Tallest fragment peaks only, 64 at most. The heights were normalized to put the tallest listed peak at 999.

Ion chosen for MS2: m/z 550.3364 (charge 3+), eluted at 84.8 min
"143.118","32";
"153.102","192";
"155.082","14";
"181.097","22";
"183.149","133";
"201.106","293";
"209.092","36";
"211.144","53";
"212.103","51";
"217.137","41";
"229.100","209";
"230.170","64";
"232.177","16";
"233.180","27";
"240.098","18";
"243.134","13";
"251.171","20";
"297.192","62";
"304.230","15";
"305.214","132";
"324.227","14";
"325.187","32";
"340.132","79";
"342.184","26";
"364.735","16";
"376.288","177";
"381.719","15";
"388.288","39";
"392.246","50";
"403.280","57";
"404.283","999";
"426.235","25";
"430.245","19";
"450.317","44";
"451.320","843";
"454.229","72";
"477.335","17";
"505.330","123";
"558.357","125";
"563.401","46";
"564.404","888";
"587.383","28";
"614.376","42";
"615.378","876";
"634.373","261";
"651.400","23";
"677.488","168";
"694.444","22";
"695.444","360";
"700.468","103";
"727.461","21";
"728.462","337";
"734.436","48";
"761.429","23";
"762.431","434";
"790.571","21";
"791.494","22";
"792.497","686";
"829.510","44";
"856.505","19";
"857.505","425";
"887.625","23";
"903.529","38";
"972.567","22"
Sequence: [TMTpro]-VPGGIEPMLK[TMTpro]
Conf.: confident, 99%
Competing matches: none
Modifications: a TMTpro tag on the N-terminus and a TMTpro tag on K10; Chemical formula: C63[13C]14H131N13[15N]4O19S; Calculated monoisotopic mass: 1647.9879 Da; Mass error: -0.3 ppm; Matched intensity: 74%; Bond coverage: 8 of 9; Species: Rattus norvegicus; Neutral mass: 1647.987 Da
Peak annotations: 451.32 -> y1, 564.40 -> y2, 695.44 -> y3, 792.50 -> y4, 404.28 -> b1, 558.36 -> b3, 615.38 -> b4, 728.46 -> b5, 857.51 -> b6, 903.53 -> y5-H2O, 376.29 -> a1, 587.38 -> a4, 700.47 -> a5, 829.51 -> a6, 155.08 -> int PG, 201.11 -> int PM-CO, 212.10 -> int PGG, 229.10 -> int PM, 243.13 -> int IE, 325.19 -> int PGGI, 342.18 -> int PML, 454.23 -> int PGGIE, 305.21 -> intact tag

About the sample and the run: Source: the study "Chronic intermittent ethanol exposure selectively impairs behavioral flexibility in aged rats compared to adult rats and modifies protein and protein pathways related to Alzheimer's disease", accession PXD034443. The biological source of the sample is Rattus norvegicus. Sample conditions: material: hippocampus; time: young adult (8 weeks old at start); tmt mix: ethanol gavage and water gavage rats; fraction: 9. For digestion, trypsin was used. What were the spectra measured on? Q Exactive HF.